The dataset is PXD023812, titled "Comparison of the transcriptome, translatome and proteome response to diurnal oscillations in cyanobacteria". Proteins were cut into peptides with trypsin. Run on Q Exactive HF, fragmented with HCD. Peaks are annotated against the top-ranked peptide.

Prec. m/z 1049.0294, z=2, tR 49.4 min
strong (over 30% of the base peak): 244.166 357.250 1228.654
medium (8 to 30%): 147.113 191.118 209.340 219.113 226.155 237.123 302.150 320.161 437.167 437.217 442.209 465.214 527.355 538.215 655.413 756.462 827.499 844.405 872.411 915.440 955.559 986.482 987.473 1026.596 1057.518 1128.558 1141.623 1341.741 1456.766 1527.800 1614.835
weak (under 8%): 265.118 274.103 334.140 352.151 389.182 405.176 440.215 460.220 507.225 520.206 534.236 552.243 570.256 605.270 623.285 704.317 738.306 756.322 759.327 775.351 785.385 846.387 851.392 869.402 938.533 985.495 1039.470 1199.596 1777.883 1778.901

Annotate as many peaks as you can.
y1 +K at 147.113, y2 +P at 244.166, y3 +I at 357.250, y5 +GI at 527.355, y6 +Q at 655.413, y7 +T at 756.462, y8 +A at 827.499, y9 +Q at 955.559, y10 +A at 1026.596, y11 +D at 1141.623, y12 +S at 1228.654, y13 +L at 1341.741, y14 +D at 1456.766, y15 +A at 1527.800, y16 +S at 1614.835, y17 +Y at 1777.883, b2 +AF at 219.113, b3 +T at 320.161, b5 +YS at 570.256, b7 +AD at 756.322, b8 +L at 869.402, y2-H2O at 226.155, y9-NH3 at 938.533, b3-H2O at 302.150, b4-H2O at 465.214, b5-H2O at 552.243, b6-H2O at 623.285, b7-H2O at 738.306, b8-H2O at 851.392, a2 at 191.118, internal-TY-CO at 237.123, internal-TY at 265.118, internal-SAD at 274.103, internal-TYS-H2O at 334.140, internal-TYS at 352.151, internal-YSAD at 437.167, y17 isotope at 1778.901

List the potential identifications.
* AFTYSADLSDAQATQGIIPK, probability 99%

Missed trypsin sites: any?
No site was missed.

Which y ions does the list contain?
y1, y2, y3, y5, y6, y7, y8, y9, y10, y11, y12, y13, y14, y15, y16 and y17.

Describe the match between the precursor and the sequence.
Calculation gives m/z 1049.0286, hence an error of +0.8 ppm.